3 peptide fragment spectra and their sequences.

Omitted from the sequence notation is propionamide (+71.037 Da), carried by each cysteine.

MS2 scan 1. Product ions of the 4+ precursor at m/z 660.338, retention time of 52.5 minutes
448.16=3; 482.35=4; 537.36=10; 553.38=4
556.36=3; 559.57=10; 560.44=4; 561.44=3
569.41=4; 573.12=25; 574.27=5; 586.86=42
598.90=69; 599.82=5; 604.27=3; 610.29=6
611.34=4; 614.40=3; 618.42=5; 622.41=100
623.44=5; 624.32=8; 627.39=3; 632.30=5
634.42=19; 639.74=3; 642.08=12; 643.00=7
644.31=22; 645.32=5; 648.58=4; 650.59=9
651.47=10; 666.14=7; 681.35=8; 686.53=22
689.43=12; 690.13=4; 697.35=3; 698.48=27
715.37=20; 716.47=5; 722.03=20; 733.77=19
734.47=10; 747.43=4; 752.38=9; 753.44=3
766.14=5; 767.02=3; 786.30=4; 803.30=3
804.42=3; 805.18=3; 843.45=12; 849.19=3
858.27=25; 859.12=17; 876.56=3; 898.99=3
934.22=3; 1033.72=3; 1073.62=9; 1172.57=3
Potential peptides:
  FGVTAQAPVMAVAAGAPGAGAGAAAPAEEK (good, 90%)
Modified residues: none
Explained intensity: 59%
Bond coverage: 9 of 29
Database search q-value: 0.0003
Measured neutral mass: 2637.323 Da
Stretches of unproven order: F1-Q6, A7-A11, A14-G15, P17-A21, G22-A23, A25-K30
Fragment matches: b11++ = 537.36, b12++ = 586.86, y14++ = 598.90, b6 = 604.27, b13++ = 622.41, y15++ = 634.42, y6 = 644.31, y6 isotope = 645.32, b15++ = 686.53, y17-H2O++ = 689.43, y7-H2O = 697.35, y17++ = 698.48, y7 = 715.37, y7 isotope = 716.47, b16++ = 722.03, y18++ = 733.77, y9 = 843.45, b12 = 1172.57

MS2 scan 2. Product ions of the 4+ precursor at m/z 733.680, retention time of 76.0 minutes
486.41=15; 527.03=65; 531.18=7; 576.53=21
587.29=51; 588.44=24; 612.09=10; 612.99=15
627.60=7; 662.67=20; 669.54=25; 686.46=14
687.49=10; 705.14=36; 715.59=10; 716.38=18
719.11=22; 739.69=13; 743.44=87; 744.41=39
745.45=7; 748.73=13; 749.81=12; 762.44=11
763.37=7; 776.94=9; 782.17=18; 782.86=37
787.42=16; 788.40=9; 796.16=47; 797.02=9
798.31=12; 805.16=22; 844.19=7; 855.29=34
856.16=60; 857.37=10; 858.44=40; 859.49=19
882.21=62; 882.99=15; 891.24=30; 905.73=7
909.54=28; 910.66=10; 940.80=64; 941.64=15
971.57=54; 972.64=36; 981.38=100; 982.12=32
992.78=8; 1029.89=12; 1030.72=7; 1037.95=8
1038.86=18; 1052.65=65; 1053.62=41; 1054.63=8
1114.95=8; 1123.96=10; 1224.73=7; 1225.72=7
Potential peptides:
  AFIAGAGGAAALPGVIASLTAVPVLGVPIETK (firm, 99%)
Modified residues: none
Explained intensity: 71%
Bond coverage: 17 of 31
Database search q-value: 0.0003
Measured neutral mass: 2930.691 Da
Stretches of unproven order: A1-A6, G7-A9, P13-V15, P23-V24, P28-K32
Fragment matches: y10++ = 527.03, b6 = 531.18, y11++ = 576.53, y5 = 587.29, y5 isotope = 588.44, y12++ = 612.09, b16++ = 669.54, y6 = 686.46, b17++ = 705.14, b9 = 716.38, y14++ = 719.11, y7 = 743.44, y7 isotope = 744.41, b18++ = 748.73, y15++ = 762.44, b10 = 787.42, b10 isotope = 788.40, b19-H2O++ = 796.16, y16++ = 798.31, b19++ = 805.16, b11 = 858.44, b11 isotope = 859.49, b21-H2O++ = 882.21, b21++ = 891.24, b22++ = 940.80, b12 = 971.57, b12 isotope = 972.64, y20++ = 981.38, y21++ = 1037.95, b24++ = 1038.86, y10 = 1052.65, y10 isotope = 1053.62, b26++ = 1123.96, b15 = 1224.73

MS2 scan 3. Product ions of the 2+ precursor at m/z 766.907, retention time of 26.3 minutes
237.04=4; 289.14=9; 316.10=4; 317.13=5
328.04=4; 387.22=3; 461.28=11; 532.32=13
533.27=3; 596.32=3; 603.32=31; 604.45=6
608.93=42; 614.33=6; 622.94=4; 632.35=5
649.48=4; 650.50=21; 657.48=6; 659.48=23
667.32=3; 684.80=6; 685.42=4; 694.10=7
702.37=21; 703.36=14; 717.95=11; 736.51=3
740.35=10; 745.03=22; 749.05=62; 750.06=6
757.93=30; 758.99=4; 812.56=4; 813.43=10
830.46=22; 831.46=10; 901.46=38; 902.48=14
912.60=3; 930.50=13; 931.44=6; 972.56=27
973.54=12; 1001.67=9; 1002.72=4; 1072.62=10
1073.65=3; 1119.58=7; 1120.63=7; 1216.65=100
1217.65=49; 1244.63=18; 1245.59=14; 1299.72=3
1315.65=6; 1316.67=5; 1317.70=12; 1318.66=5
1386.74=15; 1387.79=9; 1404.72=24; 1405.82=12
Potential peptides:
  KSTPFAAQVAAGDAAK (firm, 99%)
Modified residues: none
Explained intensity: 79%
Bond coverage: 14 of 15
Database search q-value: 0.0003
Measured neutral mass: 1531.799 Da
Stretches of unproven order: G12-D13
Fragment matches: y3 or a3 = 289.14, b3 = 317.13, y4-NH3 = 387.22, y5 = 461.28, y6 = 532.32, y7 = 603.32, y13++ = 608.93, b6-H2O = 614.33, b6 = 632.35, y14-H2O++ = 650.50, y14++ = 659.48, y8 = 702.37, b7 = 703.36, precursor-H2O++ = 757.93, y9-H2O = 812.56, b8-H2O or y9-NH3 = 813.43, y9 = 830.46, b8 = 831.46, y10 = 901.46, y10 isotope = 902.48, b9-H2O = 912.60, b9 = 930.50, b9 isotope = 931.44, y11 = 972.56, y11 isotope = 973.54, b10 = 1001.67, b10 isotope = 1002.72, b11 = 1072.62, b11 isotope = 1073.65, y12 = 1119.58, y13 = 1216.65, y13 isotope = 1217.65, b13 = 1244.63, b13 isotope = 1245.59, y14-H2O = 1299.72, b14 = 1315.65, b14 isotope = 1316.67, y14 = 1317.70, y14 isotope = 1318.66, b15 = 1386.74, b15 isotope = 1387.79, y15 = 1404.72, y15 isotope = 1405.82

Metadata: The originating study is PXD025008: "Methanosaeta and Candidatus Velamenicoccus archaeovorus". Recorded for this sample: run type: fraction series; organism: Methanosaeta and Candidatus Velamenicoccus archaeovorus (enrichment culture); material: cells; medium: methanogenic medium with limonene as carbon source; extract: 10 000 S pellet (10kS cells); fraction: gel slice 10. The sample was digested using trypsin. Instrument: LTQ Orbitrap Velos (fragmentation by CID). Low-resolution MS/MS; allow 0.5 m/z on fragment masses.